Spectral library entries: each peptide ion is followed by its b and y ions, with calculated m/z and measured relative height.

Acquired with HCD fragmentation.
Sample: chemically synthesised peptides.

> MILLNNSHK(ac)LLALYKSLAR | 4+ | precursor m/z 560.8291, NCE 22
245.13 ... 10 "b2"
358.22 ... 2 "b3"
590.67 ... 7 "y15 3+"
628.37 ... 16 "y16 3+"
660.38 ... 2 "b11 2+"
666.06 ... 100 "y17 3+"
703.76 ... 16 "y18 3+"
727.95 ... 1 "y12 2+"
885.50 ... 1 "y15 2+"

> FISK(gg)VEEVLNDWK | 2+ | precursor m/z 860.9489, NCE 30
147.11 ... 13 "y1"
261.16 ... 27 "b2"
333.19 ... 51 "y2"
348.19 ... 9 "b3"
448.22 ... 19 "y3"
562.26 ... 32 "y4"
590.33 ... 13 "b4"
675.35 ... 48 "y5"
687.36 ... 23 "y10 2+"
689.40 ... 22 "b5"
730.87 ... 68 "y11 2+"
774.41 ... 29 "y6"
787.41 ... 11 "y12 2+"
818.44 ... 10 "b6"
903.46 ... 33 "y7"
947.48 ... 6 "b7"
1032.50 ... 100 "y8"
1046.55 ... 11 "b8"
1131.57 ... 95 "y9"
1159.64 ... 7 "b9"
1373.71 ... 12 "y10"
1388.71 ... 5 "b11"
1460.74 ... 38 "y11"

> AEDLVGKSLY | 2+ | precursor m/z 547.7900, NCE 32
182.08 ... 80 "y1"
201.09 ... 54 "b2"
295.17 ... 5 "y2"
316.11 ... 100 "b3"
333.69 ... 1 "y6 2+"
382.20 ... 3 "y3"
400.71 ... 7 "b8 2+"
429.20 ... 24 "b4"
510.29 ... 9 "y4"
528.27 ... 7 "b5"
567.31 ... 71 "y5"
585.29 ... 1 "b6"
666.38 ... 44 "y6"
779.47 ... 10 "y7"
800.41 ... 34 "b8"
894.49 ... 24 "y8"
913.50 ... 8 "b9"